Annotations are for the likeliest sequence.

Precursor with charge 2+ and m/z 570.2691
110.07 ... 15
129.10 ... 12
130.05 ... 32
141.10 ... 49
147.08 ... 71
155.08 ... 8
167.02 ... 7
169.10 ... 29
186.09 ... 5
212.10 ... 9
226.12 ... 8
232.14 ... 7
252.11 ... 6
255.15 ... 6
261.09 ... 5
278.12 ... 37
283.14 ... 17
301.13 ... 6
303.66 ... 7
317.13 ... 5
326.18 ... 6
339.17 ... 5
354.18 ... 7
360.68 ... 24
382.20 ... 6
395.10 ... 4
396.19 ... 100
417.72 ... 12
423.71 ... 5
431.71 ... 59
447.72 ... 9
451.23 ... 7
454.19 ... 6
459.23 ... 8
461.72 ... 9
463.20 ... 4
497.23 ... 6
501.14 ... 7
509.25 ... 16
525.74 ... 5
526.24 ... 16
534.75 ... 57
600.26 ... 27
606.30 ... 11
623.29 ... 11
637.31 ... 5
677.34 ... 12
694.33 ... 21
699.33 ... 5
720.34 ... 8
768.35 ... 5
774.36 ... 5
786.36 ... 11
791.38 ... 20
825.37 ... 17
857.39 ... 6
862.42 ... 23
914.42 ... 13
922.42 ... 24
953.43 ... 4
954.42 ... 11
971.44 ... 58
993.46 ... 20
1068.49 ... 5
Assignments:
| m/z | ion |
|---|---|
| 147.08 | y1 |
| 278.12 | y2 |
| 463.20 | y4 |
| 600.26 | y5 |
| 699.33 | y6 |
| 786.36 | y7 |
| 857.39 | y8 |
| 914.42 | y9 |
| 971.44 | y10 |
| 1068.49 | y11 |
| 534.75 | y11^2 |
| 169.10 | b2 |
| 226.12 | b3 |
| 283.14 | b4 |
| 354.18 | b5 |
| 677.34 | b8 |
| 339.17 | b8^2 |
| 791.38 | b9 |
| 396.19 | b9^2 |
| 862.42 | b10 |
| 431.71 | b10^2 |
| 993.46 | b11 |
| 497.23 | b11^2 |
| 130.05 | y1-NH3 |
| 261.09 | y2-NH3 |
| 768.35 | y7-H2O |
| 953.43 | y10-H2O |
| 954.42 | y10-NH3 |
| 525.74 | y11-H2O^2 |
| 526.24 | y11-NH3^2 |
| 774.36 | b9-NH3 |
| 141.10 | a2 |
| 255.15 | a4 |
| 326.18 | a5 |
| 155.08 | internal-PG |
| 186.09 | internal-NA |
| 212.10 | internal-PGG |
| 252.11 | internal-HN |
| 317.13 | internal-NAM |
| 454.19 | internal-HNAM |
| 110.07 | immonium H |
Possible identities:
- APGGASVHNAMQ | very strong
Modified residues: none
Theoretical neutral mass: 1138.5189 Da
Precursor error: +4.1 ppm
Source protein: ADP-ribosylhydrolase ARH1 (ADPRH, P54922)
Location: 98-109
Organism: Homo sapiens
Observed mass: 1138.524 Da
Order not fixed by the main ion series: none

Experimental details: The specimen is from Homo sapiens. The technique used to fragment the peptides was HCD.